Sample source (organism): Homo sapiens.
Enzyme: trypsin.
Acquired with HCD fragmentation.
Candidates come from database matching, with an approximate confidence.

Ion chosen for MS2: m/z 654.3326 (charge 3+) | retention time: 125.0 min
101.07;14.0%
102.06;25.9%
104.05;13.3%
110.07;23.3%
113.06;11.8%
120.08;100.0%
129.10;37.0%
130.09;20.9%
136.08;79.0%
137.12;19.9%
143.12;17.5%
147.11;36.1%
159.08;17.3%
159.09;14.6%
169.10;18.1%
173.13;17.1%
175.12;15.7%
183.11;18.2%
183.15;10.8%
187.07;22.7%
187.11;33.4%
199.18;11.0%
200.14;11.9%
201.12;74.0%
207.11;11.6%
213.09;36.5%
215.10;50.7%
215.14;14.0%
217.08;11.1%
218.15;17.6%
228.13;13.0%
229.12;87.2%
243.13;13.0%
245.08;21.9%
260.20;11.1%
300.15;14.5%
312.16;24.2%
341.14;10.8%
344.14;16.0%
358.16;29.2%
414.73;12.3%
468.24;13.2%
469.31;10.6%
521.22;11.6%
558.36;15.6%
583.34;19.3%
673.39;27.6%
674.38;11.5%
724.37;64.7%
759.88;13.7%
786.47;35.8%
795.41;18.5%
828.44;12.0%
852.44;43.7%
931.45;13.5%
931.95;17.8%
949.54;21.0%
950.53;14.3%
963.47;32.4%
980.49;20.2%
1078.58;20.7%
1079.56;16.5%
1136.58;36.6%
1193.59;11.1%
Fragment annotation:
ion	m/z
y1 +K	147.11
y2 +L	260.20
y4 +WH	583.34
y6 +PD	795.41
y7 +G	852.44
y8 +Q	980.49
y9 +V	1079.56
y10 +G	1136.58
y13²⁺ +PDV	724.37
y14²⁺ +A	759.88
y17²⁺ +DIN(deam)	931.45
b2 +VD	215.10
y1-H2O	129.10
y1-NH3	130.09
b10-H2O	963.47
a2	187.11
IN(deam)A internal	300.15
PDV internal	312.16
DIN(deam) internal	344.14
PDVGV internal	468.24
Q immonium	101.07
H immonium	110.07
W immonium	159.09
y17²⁺ iso1	931.95
Best hit: VDIN(deam)APDVGVQGPDWHLK
Posterior probability: 0.80
Alternative assignments: VDINAPDVGVQGPDWHLK via the M+1 peak (confidence 0.20)
A deamidated peptide is hard to tell from a heavier isotope of the unmodified one.
Protein match: Neuroblast differentiation-associated protein AHNAK (AHNAK, Q09666) | Protein positions: 2620-2637 | Protein's organism: Homo sapiens
Likely interfering peptide: LDEYLDLNIAK, 2+, precursor 653.85. Ions: y2 218.15, b2 229.12, b3 358.16, b4 521.22, y5 558.36, y7 786.47, y8 949.54, y9 1078.58